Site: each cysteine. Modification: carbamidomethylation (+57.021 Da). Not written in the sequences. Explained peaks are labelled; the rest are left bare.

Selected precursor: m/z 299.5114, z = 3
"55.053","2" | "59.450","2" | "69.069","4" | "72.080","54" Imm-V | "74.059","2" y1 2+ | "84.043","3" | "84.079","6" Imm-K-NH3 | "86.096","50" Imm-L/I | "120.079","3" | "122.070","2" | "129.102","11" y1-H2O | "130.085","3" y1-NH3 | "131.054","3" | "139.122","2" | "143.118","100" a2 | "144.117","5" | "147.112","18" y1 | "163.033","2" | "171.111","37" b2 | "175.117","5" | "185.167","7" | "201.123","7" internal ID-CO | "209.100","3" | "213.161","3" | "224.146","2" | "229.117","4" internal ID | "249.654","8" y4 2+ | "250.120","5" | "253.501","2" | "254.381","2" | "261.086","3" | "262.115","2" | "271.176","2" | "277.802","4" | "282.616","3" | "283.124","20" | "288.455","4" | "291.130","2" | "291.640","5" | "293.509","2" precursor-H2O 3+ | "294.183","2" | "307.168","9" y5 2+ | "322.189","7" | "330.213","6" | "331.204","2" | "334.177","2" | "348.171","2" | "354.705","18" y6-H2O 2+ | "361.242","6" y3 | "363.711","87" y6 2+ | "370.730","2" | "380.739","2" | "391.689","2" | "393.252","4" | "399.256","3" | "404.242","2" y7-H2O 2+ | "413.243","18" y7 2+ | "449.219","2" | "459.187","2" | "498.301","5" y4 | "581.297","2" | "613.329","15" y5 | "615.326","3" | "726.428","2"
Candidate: AVIDHTIK - confident, 99%
Modifications: none
Chemical formula: C40H69N11O12
Error: -0.4 ppm
Intensity explained: 76%
Cleavages seen: 6 of 7
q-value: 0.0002
Protein's organism: Homo sapiens
Observed mass: 895.512 Da
Residues whose order the peaks leave open: T6-I7

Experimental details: The sample is from Homo sapiens. Experimental condition: material: kidney explant tissue (formalin-fixed paraffin-embedded); clinical group: non-diabetic control. Peptides were produced with trypsin as the protease. Precursors were fragmented using CID; instrument: 6550 iFunnel Q-TOF LC/MS.